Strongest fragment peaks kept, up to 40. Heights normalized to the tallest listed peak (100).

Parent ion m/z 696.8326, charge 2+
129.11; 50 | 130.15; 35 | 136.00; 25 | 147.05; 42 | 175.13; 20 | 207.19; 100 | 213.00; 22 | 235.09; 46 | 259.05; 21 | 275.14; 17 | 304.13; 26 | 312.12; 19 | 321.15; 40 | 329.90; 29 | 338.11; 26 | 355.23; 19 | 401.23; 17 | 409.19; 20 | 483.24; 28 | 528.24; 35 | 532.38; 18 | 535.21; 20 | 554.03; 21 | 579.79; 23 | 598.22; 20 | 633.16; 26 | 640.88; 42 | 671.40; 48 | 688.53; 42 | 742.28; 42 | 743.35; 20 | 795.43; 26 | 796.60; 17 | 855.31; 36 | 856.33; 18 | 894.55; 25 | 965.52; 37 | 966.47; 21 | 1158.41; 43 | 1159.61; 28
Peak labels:
147.05	y1 +K
321.15	y3 +SS
671.40	y6 +HNV
742.28	y7 +A
855.31	y8 +I
528.24	y10^2 +AE
1158.41	y11 +C
579.79	y11^2
235.09	b2 +SF
338.11	b3 +C
409.19	b4 +A
129.11	y1-H2O
304.13	y3-NH3
633.16	b6-H2O
207.19	a2
743.35	y7 isotope
856.33	y8 isotope
First choice: SFCAEIAHNVSSK
Chance of being right: 99%
PTMs: none | Calculated mass: 1391.6503 Da | Bond coverage: 8 of 12 | Observed mass: 1391.651 Da

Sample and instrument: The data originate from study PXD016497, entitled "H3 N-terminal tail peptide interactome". Source organism: Xenopus laevis. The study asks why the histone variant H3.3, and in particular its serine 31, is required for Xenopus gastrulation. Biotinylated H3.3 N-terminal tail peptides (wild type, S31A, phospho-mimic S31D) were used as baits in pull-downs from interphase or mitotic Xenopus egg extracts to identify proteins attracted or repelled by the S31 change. Sample details: material: egg extract; extract: biotinylated H3.3 N-terminal tail peptide pull-down, streptavidin beads. Peptides were produced with trypsin as the protease. Instrument and fragmentation method: Orbitrap Fusion, HCD. The fragment scans are low resolution (about ±0.5 m/z).